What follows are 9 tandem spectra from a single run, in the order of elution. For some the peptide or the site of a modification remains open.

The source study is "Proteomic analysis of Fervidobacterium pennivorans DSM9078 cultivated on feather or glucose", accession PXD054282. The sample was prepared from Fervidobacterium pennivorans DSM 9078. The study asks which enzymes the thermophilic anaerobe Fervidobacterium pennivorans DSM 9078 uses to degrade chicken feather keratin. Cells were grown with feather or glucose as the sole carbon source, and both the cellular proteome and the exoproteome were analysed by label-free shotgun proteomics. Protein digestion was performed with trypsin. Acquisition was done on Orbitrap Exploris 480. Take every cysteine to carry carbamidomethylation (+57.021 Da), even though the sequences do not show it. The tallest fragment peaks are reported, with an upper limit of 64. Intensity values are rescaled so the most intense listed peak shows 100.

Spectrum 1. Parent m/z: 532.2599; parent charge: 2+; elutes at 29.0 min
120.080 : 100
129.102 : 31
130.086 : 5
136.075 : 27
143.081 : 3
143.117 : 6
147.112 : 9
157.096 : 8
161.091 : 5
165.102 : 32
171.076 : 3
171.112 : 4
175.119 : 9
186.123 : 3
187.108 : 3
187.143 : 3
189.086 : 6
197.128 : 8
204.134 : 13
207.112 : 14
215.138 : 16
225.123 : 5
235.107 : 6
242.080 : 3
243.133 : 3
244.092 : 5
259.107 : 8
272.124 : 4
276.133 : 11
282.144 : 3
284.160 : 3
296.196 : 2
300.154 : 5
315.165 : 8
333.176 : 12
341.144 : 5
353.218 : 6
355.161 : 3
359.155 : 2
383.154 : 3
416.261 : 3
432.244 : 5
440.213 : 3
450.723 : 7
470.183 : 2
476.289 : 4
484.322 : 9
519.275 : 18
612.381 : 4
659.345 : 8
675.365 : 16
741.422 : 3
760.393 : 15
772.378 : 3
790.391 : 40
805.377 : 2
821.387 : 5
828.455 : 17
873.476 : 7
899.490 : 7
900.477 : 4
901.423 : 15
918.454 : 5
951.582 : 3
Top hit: no peptide assigned
Measured neutral mass: 1062.505 Da
A peptide near this m/z would explain some peaks: YASEQPLVR/2 at m/z 531.78, with y1 175.119, b2 235.107, y4 484.322, y5 612.381, y6 741.422, y7 828.455, y8 899.490

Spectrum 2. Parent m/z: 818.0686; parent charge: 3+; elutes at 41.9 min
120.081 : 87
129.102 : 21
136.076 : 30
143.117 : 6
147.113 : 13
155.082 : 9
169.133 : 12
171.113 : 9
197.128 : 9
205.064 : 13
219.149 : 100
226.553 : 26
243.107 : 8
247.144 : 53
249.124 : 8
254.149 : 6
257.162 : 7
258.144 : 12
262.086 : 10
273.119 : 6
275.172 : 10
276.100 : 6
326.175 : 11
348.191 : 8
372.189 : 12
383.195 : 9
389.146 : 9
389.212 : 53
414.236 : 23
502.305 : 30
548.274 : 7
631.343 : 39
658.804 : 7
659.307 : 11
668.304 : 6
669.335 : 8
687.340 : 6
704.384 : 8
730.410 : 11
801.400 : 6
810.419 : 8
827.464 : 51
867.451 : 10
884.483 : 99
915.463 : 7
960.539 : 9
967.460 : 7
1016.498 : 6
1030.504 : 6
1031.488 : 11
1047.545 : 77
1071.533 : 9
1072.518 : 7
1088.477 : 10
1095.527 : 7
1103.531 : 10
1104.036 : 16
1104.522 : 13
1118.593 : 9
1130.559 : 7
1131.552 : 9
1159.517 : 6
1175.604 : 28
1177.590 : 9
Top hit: VFTGNKGPNTGGM[Oxidation]GAYGPVEINQK
Match probability: 99%
Other contenders: none found
Elemental formula: C106H166N30O35S
Matched intensity: 83%
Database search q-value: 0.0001
Protein: phosphoribosylamine--glycine ligase (Ferpe_1968, H9UES3)
Measured neutral mass: 2451.184 Da
Peak labels:
219.149 → a2
884.483 → y8
120.081 → immonium F
1047.545 → y9
389.212 → y3
247.144 → b2
827.464 → y7
631.343 → y5
136.076 → immonium Y
502.305 → y4
1175.604 → y11
414.236 → y7(2+)
129.102 → y1-H2O
1104.036 → y22(2+) M+1
205.064 → internal GM[Oxidation]
147.113 → y1
169.133 → internal PV-CO
372.189 → y3-NH3
258.144 → y2-NH3
730.410 → y6
659.307 → b14-NH3(2+)
867.451 → y8-NH3
275.172 → y2
262.086 → internal GGM[Oxidation]
1103.531 → y22(2+)
1071.533 → y22-CH4SO(2+)
383.195 → internal GPVE
197.128 → internal PV
1118.593 → y10
155.082 → internal GP
249.124 → internal FT
348.191 → b3
243.107 → internal NQ
915.463 → b9
967.460 → y19(2+)
658.804 → b14-H2O(2+)
257.162 → y2-H2O
1130.559 → b12
273.119 → internal TGN
276.100 → internal M[Oxidation]GA
254.149 → internal GPV
687.340 → b7-NH3

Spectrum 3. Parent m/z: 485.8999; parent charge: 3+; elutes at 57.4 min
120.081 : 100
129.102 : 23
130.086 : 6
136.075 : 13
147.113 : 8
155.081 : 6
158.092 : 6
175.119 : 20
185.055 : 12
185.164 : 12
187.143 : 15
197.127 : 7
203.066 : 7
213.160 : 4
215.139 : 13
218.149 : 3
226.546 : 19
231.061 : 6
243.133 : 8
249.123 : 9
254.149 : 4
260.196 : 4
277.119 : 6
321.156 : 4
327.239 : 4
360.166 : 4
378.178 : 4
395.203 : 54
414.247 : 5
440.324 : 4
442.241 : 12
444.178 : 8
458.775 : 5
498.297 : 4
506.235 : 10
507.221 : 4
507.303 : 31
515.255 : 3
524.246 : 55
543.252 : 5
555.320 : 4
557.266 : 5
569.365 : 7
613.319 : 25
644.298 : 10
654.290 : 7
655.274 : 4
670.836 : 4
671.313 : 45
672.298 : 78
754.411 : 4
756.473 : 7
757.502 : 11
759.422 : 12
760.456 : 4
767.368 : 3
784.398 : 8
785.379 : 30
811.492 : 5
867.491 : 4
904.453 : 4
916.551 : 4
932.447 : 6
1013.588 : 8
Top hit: SRAEAESWYQTK
Match probability: 35%
Other contenders: none found
Measured neutral mass: 1454.678 Da
Peak labels:
129.102 → y1-H2O
136.075 → immonium Y
644.298 → b6
249.123 → b5-H2O(2+)
147.113 → y1
130.086 → y1-NH3
158.092 → b3(2+)
515.255 → b5

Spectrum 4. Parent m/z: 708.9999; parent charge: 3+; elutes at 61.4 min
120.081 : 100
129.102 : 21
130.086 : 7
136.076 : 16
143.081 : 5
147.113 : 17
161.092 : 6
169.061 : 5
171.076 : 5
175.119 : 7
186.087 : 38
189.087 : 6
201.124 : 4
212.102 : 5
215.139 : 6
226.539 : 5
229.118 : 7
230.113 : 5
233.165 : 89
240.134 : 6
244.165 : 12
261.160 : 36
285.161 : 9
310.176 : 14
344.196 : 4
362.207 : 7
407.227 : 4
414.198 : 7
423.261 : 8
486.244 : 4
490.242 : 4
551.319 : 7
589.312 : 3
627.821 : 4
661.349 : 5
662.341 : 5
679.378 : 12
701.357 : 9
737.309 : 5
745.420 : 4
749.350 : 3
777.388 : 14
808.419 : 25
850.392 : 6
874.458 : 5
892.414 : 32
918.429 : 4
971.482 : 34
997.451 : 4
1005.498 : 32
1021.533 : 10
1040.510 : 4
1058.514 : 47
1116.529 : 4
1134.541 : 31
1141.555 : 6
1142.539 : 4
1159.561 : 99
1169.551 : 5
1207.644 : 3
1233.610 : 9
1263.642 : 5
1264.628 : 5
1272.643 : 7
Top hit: AAFTECCQAADKAACLLPK
Match probability: 25%
Other contenders: none found
Measured neutral mass: 2123.978 Da
Peak labels:
120.081 → immonium F
129.102 → y1-H2O
147.113 → y1
244.165 → y2
130.086 → y1-NH3
143.081 → b2
918.429 → y16(2+)

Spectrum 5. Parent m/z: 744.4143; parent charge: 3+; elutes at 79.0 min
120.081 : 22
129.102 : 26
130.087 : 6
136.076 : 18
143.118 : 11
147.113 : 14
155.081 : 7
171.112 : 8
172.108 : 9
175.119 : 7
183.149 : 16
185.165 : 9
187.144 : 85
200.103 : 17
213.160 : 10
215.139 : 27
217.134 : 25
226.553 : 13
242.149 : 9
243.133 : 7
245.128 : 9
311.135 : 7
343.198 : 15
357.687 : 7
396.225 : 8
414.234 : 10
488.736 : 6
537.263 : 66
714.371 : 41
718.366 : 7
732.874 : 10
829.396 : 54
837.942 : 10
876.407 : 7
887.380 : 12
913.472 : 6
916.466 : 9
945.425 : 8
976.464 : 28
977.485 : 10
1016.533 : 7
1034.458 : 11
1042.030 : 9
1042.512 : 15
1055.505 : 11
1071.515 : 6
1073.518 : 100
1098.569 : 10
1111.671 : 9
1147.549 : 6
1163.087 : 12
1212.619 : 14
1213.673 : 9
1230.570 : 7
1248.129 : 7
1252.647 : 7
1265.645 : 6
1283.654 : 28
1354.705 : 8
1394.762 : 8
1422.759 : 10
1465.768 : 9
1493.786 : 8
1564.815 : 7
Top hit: no reliable match
Measured neutral mass: 2230.221 Da

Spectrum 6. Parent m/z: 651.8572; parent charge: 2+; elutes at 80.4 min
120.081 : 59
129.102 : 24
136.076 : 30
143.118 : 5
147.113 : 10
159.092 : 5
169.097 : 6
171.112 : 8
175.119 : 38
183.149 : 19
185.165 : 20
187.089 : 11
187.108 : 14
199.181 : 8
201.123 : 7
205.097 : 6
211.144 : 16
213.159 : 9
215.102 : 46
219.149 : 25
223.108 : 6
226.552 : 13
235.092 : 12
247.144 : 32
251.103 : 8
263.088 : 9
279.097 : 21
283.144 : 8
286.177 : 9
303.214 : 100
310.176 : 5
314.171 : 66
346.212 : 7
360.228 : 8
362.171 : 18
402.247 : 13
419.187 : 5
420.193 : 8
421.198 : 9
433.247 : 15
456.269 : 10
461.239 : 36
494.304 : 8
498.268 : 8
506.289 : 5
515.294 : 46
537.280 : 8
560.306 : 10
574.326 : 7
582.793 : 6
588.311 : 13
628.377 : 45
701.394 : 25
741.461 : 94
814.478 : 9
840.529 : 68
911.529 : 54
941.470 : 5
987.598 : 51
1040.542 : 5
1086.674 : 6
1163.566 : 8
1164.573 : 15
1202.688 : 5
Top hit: YDIPIIADGGIR
Match probability: 98%
Other contenders: none found
Elemental formula: C59H95N15O18
Matched intensity: 17%
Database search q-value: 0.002
Protein: Inosine-5'-monophosphate dehydrogenase (guaB, H9UAF1)
Measured neutral mass: 1301.700 Da
Peak labels:
911.529 → y9
175.119 → y1
136.076 → immonium Y
701.394 → y7
279.097 → b2
402.247 → y4
588.311 → y6
456.269 → y9(2+)
814.478 → y8
251.103 → a2

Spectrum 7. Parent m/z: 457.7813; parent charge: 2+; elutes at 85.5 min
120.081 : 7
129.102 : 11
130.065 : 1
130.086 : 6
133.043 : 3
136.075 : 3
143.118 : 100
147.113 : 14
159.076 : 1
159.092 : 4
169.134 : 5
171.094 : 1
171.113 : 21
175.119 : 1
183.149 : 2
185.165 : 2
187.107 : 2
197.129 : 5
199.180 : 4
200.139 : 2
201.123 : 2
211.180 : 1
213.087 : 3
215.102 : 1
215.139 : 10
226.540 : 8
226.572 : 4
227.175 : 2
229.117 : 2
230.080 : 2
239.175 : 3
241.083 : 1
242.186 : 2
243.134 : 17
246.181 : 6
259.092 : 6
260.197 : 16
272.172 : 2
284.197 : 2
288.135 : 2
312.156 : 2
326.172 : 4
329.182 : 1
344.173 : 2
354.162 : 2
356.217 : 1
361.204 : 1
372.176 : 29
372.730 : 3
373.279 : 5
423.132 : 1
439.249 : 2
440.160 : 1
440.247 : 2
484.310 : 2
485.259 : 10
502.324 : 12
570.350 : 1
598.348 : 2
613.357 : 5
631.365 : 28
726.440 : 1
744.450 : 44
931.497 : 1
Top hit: GLLEEILK
Match probability: 95%
Other contenders: none found
Elemental formula: C42H75N9O13
Matched intensity: 78%
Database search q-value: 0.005
Protein: DNA polymerase I (polA, H9UAM5)
Measured neutral mass: 913.548 Da
Peak labels:
143.118 → a2
744.450 → y6
372.176 → internal LEE
631.365 → y5
171.113 → b2
243.134 → internal LE
260.197 → y2
147.113 → y1
502.324 → y4
129.102 → y1-H2O
485.259 → internal LLEE
215.139 → internal LE-CO
259.092 → internal EE
130.086 → y1-NH3
373.279 → y3
613.357 → y5-H2O
199.180 → internal LL-CO
372.730 → y6(2+)
242.186 → y2-H2O
227.175 → internal LL
484.310 → y4-H2O
284.197 → b3
356.217 → internal LLE
241.083 → internal EE-H2O
726.440 → y6-H2O

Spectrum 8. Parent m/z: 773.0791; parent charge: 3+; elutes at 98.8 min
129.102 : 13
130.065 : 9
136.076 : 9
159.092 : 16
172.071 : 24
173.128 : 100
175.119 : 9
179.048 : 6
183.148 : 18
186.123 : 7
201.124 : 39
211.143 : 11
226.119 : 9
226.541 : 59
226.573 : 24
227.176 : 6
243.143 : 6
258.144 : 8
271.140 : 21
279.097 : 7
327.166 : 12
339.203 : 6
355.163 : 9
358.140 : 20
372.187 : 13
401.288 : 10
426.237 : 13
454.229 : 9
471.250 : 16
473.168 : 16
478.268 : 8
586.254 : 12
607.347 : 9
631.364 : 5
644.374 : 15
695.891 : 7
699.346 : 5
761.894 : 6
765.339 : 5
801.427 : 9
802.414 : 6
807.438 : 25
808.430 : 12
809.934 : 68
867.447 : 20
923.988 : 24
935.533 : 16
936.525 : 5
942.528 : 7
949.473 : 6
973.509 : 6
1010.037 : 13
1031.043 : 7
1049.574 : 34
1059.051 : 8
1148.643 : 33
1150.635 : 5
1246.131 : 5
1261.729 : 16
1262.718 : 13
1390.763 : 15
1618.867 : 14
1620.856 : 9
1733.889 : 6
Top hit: SLGNVIDPMEIVNKYGADILR
Match probability: 99%
Other contenders: none found
Elemental formula: C102H169N27O32S
Matched intensity: 62%
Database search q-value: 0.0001
Protein: Isoleucine--tRNA ligase (ileS, Q9XDB4)
Measured neutral mass: 2316.215 Da
Peak labels:
173.128 → a2
809.934 → y14(2+)
201.124 → b2
1049.574 → y9
1148.643 → y10
807.438 → y7
923.988 → y16(2+)
172.071 → internal GN
271.140 → internal GNV
867.447 → y15(2+)
935.533 → y8
1261.729 → y11
473.168 → internal DPME
471.250 → b5
644.374 → y6
1390.763 → y12
1618.867 → y14
372.187 → b4
401.288 → y3
175.119 → y1
454.229 → b5-NH3
136.076 → immonium Y
355.163 → b4-NH3
801.427 → y14-NH3(2+)
258.144 → b3
1059.051 → y19(2+)
695.891 → y12(2+)
1733.889 → y15
243.143 → internal NK
227.176 → internal IL
631.364 → y11(2+)

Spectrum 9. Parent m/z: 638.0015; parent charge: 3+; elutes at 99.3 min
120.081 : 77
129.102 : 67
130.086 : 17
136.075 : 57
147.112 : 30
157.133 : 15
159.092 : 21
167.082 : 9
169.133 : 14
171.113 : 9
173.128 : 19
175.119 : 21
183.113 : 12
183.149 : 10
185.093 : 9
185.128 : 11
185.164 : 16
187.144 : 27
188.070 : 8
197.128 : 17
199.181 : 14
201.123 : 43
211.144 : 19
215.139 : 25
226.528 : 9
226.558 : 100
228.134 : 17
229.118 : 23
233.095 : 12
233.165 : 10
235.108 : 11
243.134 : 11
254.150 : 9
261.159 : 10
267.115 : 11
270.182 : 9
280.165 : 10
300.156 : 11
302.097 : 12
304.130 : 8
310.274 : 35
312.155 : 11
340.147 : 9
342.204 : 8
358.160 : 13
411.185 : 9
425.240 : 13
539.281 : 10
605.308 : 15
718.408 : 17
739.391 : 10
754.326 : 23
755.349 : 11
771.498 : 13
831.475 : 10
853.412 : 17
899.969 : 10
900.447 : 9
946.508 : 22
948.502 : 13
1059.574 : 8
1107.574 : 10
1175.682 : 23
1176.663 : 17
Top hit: GHTSIEEVIDLIDEITK
Match probability: 90%
Other contenders: none found
Elemental formula: C83H138N20O31
Matched intensity: 19%
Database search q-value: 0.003
Protein: Lysophospholipase (Ferpe_0057, H9U9M6)
Measured neutral mass: 1910.983 Da
Peak labels:
129.102 → y1-H2O
147.112 → y1
754.326 → b7
946.508 → y8
853.412 → b8
130.086 → y1-NH3
718.408 → y6
605.308 → y5
831.475 → y7
1059.574 → y9